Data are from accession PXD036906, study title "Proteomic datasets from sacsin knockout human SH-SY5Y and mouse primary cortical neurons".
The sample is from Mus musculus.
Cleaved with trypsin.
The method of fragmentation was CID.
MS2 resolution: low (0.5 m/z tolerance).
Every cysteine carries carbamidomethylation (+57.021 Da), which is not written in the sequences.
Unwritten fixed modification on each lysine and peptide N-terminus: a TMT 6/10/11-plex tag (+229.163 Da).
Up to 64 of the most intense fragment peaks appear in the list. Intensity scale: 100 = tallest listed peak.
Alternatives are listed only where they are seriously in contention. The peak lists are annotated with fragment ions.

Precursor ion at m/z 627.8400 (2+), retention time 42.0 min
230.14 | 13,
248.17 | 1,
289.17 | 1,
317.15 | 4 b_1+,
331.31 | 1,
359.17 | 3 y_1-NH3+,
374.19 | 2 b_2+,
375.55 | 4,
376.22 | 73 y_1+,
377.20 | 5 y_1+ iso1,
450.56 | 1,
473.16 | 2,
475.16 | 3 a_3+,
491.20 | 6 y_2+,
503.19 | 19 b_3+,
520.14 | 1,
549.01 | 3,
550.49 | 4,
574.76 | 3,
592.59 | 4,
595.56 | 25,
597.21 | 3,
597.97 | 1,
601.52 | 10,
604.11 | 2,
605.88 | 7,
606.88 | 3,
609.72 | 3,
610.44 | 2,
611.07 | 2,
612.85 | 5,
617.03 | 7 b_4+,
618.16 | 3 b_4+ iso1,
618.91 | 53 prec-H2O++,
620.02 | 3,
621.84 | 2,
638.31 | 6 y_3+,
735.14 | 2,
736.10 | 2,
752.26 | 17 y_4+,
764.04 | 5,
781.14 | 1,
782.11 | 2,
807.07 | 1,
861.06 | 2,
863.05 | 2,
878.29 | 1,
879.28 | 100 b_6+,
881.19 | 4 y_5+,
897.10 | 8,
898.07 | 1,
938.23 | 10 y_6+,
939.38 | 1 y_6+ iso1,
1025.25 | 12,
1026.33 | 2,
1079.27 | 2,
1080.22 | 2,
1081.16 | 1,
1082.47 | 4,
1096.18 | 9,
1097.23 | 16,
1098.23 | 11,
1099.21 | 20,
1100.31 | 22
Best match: SGENFDK
Posterior probability: 99%
PTMs: only the fixed ones
Elemental formula: C49[13C]8H89N11[15N]2O18
Calculated mass: 1253.6658 Da
Precursor mass error: -0.3 ppm
Share of listed intensity explained: 57%
Cleavages seen: 6 of 6
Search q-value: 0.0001
From protein: Protein kinase C gamma type (Prkcg, P63318)
Organism: Mus musculus
Measured neutral mass: 1253.665 Da